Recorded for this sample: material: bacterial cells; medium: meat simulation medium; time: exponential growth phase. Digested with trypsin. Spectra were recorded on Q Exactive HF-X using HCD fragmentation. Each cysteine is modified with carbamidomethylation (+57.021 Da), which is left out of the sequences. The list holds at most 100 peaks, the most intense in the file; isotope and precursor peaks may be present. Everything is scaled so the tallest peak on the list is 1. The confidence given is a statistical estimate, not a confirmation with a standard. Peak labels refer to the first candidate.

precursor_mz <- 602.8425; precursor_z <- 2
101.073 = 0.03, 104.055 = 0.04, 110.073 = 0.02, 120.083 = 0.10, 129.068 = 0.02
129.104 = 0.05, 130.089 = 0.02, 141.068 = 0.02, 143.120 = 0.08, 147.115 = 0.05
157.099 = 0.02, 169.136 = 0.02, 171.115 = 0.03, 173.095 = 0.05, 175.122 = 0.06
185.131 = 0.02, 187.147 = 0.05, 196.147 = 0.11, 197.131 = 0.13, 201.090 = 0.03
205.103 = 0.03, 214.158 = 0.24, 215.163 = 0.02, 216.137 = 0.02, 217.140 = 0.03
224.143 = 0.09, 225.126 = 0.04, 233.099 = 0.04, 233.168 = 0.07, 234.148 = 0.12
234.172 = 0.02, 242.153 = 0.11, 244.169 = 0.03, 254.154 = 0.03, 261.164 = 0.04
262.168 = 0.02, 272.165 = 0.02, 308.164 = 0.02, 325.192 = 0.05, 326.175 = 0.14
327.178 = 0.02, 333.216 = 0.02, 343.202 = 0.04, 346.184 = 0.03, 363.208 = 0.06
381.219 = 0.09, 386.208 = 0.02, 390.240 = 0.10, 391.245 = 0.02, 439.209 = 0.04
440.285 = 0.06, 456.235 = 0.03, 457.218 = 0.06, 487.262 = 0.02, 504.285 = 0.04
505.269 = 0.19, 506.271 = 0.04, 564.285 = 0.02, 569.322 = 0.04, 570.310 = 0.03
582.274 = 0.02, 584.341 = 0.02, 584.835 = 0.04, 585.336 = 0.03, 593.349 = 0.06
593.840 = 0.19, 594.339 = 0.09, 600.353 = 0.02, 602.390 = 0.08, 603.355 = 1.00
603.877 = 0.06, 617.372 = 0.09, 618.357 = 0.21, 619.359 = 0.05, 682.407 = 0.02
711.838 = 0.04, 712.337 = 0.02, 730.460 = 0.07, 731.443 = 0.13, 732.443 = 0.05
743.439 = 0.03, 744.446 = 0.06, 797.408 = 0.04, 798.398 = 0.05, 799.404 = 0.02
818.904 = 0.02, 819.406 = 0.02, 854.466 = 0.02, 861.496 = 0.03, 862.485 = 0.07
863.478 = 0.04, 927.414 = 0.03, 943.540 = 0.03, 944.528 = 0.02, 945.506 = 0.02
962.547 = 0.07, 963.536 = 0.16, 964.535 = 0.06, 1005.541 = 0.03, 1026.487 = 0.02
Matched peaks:
  101.073 a1
  104.055 M immonium
  129.104 y1-H2O
  130.089 y1-NH3
  147.115 y1
  157.099 int(GV)
  205.103 int(TM-CO)
  214.158 a2
  215.163 a2 iso1
  216.137 y2-H2O
  224.143 b2-H2O
  225.126 b2-NH3
  233.099 int(TM)
  234.148 y2
  242.153 b2
  325.192 b3-H2O
  326.175 b3-NH3
  327.178 b3-NH3 iso1
  333.216 y3
  343.202 b3
  346.184 int(LTM)
  390.240 y4
  391.245 y4 iso1
  456.235 b4-H2O
  457.218 b4-NH3
  487.262 y5-H2O
  505.269 y5
  506.271 y5 iso1
  569.322 b5-H2O
  593.840 p-H2O^2+
  594.339 p-H2O^2+ iso1
  618.357 y6
  619.359 y6 iso1
  682.407 b6-H2O
  731.443 y7
  732.443 y7 iso1
  862.485 y8
  963.536 y9
  964.535 y9 iso1
Candidate sequences:
1) QLTMIIN(deam)GVSK [0.99]
PTMs: deamidation on N7
Mass error: +14.2 ppm
Intensity explained: 44%
Backbone bonds with an ion: 9 of 10
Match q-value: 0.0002
From protein: Aminotransferase (aspB, A0A1D2K806)
Organism: Brochothrix thermosphacta
Precursor neutral mass: 1203.670 Da
Order not shown by the fragments: Q1-L2